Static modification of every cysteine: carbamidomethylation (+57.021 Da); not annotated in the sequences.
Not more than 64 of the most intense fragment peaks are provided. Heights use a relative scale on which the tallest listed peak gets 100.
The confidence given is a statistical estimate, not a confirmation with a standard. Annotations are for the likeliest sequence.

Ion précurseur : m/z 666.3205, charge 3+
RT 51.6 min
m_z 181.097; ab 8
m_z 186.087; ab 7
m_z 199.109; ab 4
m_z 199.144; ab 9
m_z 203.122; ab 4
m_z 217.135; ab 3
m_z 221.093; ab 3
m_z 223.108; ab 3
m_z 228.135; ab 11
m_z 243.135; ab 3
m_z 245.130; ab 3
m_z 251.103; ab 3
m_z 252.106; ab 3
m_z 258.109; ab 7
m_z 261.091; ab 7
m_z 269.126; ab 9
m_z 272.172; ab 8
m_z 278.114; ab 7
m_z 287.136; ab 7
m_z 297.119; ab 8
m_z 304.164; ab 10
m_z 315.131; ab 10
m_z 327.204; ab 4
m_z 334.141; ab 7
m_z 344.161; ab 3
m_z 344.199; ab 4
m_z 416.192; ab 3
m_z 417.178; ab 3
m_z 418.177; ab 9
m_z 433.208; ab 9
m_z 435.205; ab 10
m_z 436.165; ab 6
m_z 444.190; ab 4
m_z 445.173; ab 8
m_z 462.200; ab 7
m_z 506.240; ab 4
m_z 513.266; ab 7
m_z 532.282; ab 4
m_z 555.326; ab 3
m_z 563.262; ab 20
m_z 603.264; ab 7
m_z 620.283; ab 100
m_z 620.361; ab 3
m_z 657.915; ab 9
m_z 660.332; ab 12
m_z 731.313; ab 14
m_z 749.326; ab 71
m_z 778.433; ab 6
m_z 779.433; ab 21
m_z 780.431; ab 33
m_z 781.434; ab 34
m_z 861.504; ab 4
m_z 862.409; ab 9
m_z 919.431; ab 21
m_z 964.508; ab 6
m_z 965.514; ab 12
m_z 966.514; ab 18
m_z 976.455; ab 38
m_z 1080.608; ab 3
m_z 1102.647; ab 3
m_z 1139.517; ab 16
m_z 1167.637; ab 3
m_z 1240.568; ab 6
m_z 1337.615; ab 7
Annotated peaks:
181.097  int PT-H2O
186.087  int GGA
199.109  int PT
199.144  b2
217.135  int FP-CO
221.093  int YG
228.135  int VQ
243.135  int LE
245.130  int FP
258.109  int QE
261.091  int ME
278.114  int YGG
287.136  y2-NH3
297.119  int QEG-H2O
304.164  y2
315.131  int QEG
327.204  b3
334.141  int EGF
418.177  y3-NH3
435.205  y3
462.200  int QEGF
506.240  y4
513.266  b5
563.262  y5
620.283  y6
660.332  b6
731.313  y7-H2O
749.326  y7
862.409  y8
919.431  y9
976.455  y10
1139.517  y11
1240.568  y12
1337.615  y13
Top hit: VVQEGFPTYGGLEGGAMER [0.99]
PTMs: none; Precursor mass error: +1.8 ppm; Backbone bonds with an ion: 15 of 18; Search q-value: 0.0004

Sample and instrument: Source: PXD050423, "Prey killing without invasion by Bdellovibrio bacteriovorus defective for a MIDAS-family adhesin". Proteomics of empty E. coli prey bdelloplasts left after predation by a Bdellovibrio bacteriovorus mutant lacking the MIDAS adhesin gene bd0875. The aim was to show that predator proteins secreted during failed invasion remain in the dead prey. A single enriched sample was analysed. The sample: organism: Escherichia coli prey with Bdellovibrio bacteriovorus predator; strain: B. bacteriovorus HD100 Δbd0875 on E. coli S17-1; material: empty bdelloplasts enriched by Percoll gradient; genotype: predator deletion of bd0875 (MIDAS adhesin). Cleavage enzyme: trypsin. Acquisition details: instrument Q Exactive, fragmentation HCD.